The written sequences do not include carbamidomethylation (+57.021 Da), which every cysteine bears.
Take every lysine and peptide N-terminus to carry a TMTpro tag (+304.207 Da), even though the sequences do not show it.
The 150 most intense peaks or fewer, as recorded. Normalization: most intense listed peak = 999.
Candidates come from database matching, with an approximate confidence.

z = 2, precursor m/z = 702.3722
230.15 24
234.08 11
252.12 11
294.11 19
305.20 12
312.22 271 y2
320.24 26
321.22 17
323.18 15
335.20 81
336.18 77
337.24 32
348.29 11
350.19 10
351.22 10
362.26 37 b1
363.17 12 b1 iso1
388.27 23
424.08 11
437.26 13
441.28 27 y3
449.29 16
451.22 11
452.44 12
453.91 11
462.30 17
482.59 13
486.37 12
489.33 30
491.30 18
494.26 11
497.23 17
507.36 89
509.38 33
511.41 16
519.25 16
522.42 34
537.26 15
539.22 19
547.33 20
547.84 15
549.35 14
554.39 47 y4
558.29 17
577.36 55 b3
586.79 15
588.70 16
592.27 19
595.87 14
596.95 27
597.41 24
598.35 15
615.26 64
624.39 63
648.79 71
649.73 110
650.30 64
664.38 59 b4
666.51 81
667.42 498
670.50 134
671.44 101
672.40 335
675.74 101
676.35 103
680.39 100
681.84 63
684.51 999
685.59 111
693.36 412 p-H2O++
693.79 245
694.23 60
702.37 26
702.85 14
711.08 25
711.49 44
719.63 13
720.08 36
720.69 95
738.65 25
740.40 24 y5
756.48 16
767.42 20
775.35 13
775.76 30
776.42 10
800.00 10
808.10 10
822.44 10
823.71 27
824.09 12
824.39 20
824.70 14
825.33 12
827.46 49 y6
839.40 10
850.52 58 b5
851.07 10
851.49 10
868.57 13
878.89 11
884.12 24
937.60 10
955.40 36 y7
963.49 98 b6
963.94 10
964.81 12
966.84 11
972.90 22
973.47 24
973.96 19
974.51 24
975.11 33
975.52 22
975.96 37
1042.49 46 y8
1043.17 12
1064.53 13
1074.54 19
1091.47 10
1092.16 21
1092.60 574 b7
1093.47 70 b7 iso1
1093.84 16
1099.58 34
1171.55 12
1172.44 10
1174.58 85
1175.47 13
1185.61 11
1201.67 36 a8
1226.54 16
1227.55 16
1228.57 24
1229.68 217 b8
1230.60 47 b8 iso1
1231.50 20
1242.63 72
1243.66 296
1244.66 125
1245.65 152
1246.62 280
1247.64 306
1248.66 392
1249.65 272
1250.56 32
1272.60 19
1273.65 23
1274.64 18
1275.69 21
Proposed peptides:
1) GSQSWIEHR	99%
Precursor error: +1.5 ppm; Share of listed intensity explained: 23%; Bonds covered: 8 of 8; Species: Streptomyces formicae; Neutral mass: 1402.730 Da

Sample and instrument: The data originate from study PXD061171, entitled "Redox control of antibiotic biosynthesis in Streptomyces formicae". The sample originates from Streptomyces formicae. Sample conditions: material: whole-cell biomass; medium: SFM agar; time: 5 days growth. Proteins were proteolysed with trypsin. Data were collected with CID fragmentation on Orbitrap Eclipse. Low-resolution MS/MS; allow 0.5 m/z on fragment masses.